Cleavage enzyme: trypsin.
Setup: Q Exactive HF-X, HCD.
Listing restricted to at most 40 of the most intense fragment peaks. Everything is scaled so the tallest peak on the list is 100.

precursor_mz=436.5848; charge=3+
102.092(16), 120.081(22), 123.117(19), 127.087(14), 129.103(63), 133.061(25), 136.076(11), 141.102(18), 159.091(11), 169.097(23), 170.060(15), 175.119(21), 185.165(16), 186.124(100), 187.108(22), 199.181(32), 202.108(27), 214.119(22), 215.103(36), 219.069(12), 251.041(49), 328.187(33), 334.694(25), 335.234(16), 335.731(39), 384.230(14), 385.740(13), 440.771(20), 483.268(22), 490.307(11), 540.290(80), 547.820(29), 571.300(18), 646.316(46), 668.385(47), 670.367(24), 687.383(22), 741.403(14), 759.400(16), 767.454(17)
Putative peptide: NVDVLVKGPGPGR
Confidence in the match: 99%
Molecular formula: C57H98N18O17 | Theoretical neutral mass: 1306.7357 Da | Matched intensity: 41% | Bond coverage: 8 of 12 | Stretches of unproven order: N1-V2, P9-G12
Peak labels: [(175.12, "y1"), (186.12, "a2"), (214.12, "b2"), (328.19, "internal DVL"), (334.69, "y7(2+)"), (384.23, "y8(2+)"), (440.77, "y9(2+)"), (483.27, "y5"), (490.31, "y10(2+)"), (540.29, "y6"), (547.82, "y11(2+)"), (668.39, "y7"), (767.45, "y8")]